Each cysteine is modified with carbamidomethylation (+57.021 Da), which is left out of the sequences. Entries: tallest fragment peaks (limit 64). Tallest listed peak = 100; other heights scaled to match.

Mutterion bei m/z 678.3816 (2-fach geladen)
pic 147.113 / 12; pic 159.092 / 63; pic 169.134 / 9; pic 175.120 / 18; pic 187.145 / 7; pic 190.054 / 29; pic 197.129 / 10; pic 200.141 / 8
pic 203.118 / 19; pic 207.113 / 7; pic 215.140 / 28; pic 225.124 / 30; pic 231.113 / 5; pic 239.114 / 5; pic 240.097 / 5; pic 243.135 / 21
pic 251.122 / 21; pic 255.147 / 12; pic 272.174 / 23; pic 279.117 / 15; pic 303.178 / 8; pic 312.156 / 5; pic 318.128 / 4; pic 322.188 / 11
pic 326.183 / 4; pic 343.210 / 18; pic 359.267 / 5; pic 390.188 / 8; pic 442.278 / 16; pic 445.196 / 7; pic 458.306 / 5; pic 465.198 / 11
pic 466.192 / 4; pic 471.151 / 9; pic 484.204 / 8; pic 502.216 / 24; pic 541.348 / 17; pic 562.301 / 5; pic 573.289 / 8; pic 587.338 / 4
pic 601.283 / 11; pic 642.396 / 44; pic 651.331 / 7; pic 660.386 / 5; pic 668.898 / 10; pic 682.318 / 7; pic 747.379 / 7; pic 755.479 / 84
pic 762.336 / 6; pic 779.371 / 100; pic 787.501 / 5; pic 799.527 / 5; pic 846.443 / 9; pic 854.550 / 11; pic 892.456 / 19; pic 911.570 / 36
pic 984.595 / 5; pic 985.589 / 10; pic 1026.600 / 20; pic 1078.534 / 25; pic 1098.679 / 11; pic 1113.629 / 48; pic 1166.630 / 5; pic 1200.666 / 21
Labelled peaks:
* 175.120 = y1+ +R
* 272.174 = y2+ +P
* 343.210 = y3+ +A
* 442.278 = y4+ +V
* 541.348 = y5+ +V
* 642.396 = y6+ +T
* 755.479 = y7+ +L
* 854.550 = y8+ +V
* 911.570 = y9+ +G
* 1026.600 = y10+ +D
* 1113.629 = y11+ +S
* 1200.666 = y12+ +S
* 243.135 = b2+ +(+42.01)-LS
* 445.196 = b4+ +SD
* 502.216 = b5+ +G
* 601.283 = b6+ +V
* 255.147 = y2-NH3+
* 326.183 = y3-NH3+
* 225.124 = b2-H2O+
* 312.156 = b3-H2O+
* 484.204 = b5-H2O+
* 215.140 = a2+
* 573.289 = a6+
Suggested sequence: (+42.01)-LSSDGVLTVVAPR
Confidence: fairly high
Monoisotopic mass: 1354.7456 Da; Share of listed intensity explained: 49%; Cleavages seen: 12 of 12; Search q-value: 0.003; Measured neutral mass: 1354.749 Da

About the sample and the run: Sample origin: Bombyx mori. The sample: material: whole animal; time: pupa, day 3 post-pupation; stage: pupa. Protease: trypsin. Fragmentation: HCD; instrument: Orbitrap Exploris 480.